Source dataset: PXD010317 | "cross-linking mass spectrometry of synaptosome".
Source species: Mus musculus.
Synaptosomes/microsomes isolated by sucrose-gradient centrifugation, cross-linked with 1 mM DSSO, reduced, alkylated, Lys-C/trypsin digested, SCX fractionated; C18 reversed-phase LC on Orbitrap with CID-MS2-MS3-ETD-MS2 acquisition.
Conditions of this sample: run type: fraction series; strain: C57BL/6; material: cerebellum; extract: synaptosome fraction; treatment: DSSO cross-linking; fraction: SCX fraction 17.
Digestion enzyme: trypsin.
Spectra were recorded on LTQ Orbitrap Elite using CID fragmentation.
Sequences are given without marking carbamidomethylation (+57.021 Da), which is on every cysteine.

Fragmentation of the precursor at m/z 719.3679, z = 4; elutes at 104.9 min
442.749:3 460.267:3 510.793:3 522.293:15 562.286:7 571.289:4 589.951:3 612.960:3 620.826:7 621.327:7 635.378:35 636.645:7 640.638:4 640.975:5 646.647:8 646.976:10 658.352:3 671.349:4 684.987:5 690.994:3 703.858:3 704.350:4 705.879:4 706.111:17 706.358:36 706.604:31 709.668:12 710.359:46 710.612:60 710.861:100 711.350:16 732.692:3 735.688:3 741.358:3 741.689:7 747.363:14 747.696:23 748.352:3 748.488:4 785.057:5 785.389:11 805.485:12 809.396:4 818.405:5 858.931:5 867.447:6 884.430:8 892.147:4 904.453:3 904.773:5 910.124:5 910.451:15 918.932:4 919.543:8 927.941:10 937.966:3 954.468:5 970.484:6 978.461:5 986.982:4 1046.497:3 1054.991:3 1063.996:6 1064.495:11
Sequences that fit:
  KIEPELEGSSAVTSHDSSTNGLIS[Formyl]FIK 0.35
  anything else 0.65
Identified fragments:
- y8 2+, 460.267
- y9 2+, 510.793
- y4, 522.293
- b11-H2O 2+, 562.286
- b11 2+, 571.289
- b17 3+, 589.951
- b12 2+, 620.826
- b12 2+ isotope, 621.327
- y5, 635.378
- b13 2+, 671.349
- b14-NH3 2+, 706.358
- b21 3+, 709.668
- b22 3+, 747.363
- b22 3+ isotope, 747.696
- b23 3+, 785.057
- b23 3+ isotope, 785.389
- y7, 805.485
- y15-NH3 2+, 809.396
- y16-NH3 2+, 858.931
- y16 2+, 867.447
- b17 2+, 884.430
- b26 3+, 910.124
- b26 3+ isotope, 910.451
- b18-H2O 2+, 918.932
- b18 2+, 927.941
- y18-NH3 2+, 937.966
- b19 2+, 978.461
- b21-H2O 2+, 1054.991
- b21 2+, 1063.996
- b21 2+ isotope, 1064.495